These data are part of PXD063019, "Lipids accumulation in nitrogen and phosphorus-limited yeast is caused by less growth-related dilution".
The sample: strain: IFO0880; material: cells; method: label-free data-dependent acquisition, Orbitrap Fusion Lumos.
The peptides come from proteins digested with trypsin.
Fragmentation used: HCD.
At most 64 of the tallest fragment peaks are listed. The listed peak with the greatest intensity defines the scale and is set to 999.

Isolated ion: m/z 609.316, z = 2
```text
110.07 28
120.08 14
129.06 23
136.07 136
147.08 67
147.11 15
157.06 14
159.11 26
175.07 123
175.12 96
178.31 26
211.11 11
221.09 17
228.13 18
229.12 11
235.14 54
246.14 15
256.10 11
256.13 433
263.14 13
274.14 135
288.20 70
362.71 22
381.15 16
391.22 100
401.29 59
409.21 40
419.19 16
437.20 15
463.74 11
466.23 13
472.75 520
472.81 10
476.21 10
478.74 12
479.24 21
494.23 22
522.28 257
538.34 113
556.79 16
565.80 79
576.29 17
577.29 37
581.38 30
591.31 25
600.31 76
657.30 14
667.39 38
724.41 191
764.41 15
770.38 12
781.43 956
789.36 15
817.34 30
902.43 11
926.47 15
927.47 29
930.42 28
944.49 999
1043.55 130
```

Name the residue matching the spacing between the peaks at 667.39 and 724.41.
The spacing comes out at 57.02. That corresponds to glycine (G), residue mass 57.02.

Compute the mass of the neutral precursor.
That works out to 1216.617 Da: (m/z − 1.00728) × 2.

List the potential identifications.
SSVYGGEHLLR
Est. probability: 0.99

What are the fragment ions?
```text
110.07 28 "imm H"
120.08 14 "?"
129.06 23 "?"
136.07 136 "imm Y"
147.08 67 "a2"
147.11 15 "?"
157.06 14 "b2-H2O"
159.11 26 "?"
175.07 123 "b2"
175.12 96 "y1"
178.31 26 "?"
211.11 11 "?"
221.09 17 "int YG"
228.13 18 "?"
229.12 11 "?"
235.14 54 "int VY-CO"
246.14 15 "a3"
256.10 11 "?"
256.13 433 "b3-H2O"
263.14 13 "int VY"
274.14 135 "b3"
288.20 70 "y2"
362.71 22 "y6++"
381.15 16 "int GGEH"
391.22 100 "y7++"
401.29 59 "y3"
409.21 40 "a4"
419.19 16 "b4-H2O"
437.20 15 "b4"
463.74 11 "y8-H2O++"
466.23 13 "?"
472.75 520 "y8++"
472.81 10 "?"
476.21 10 "b5-H2O"
478.74 12 "?"
479.24 21 "?"
494.23 22 "?"
522.28 257 "y9++"
538.34 113 "y4"
556.79 16 "y10-H2O++"
565.80 79 "y10++"
576.29 17 "?"
577.29 37 "?"
581.38 30 "?"
591.31 25 "?"
600.31 76 "precursor-H2O++"
657.30 14 "?"
667.39 38 "y5"
724.41 191 "y6"
764.41 15 "y7-NH3"
770.38 12 "?"
781.43 956 "y7"
789.36 15 "?"
817.34 30 "b8"
902.43 11 "a9"
926.47 15 "y8-H2O"
927.47 29 "y8-NH3"
930.42 28 "b9"
944.49 999 "y8"
1043.55 130 "y9"
```

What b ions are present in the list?
b2, b3, b4, b8 and b9.

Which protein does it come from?
Chromatin modification-related protein EAF3 (FGENESH: predicted gene_9.269, A0A0K3CK49, Rhodotorula toruloides), residues 1182 to 1192; number of other genes with the same peptide: 3.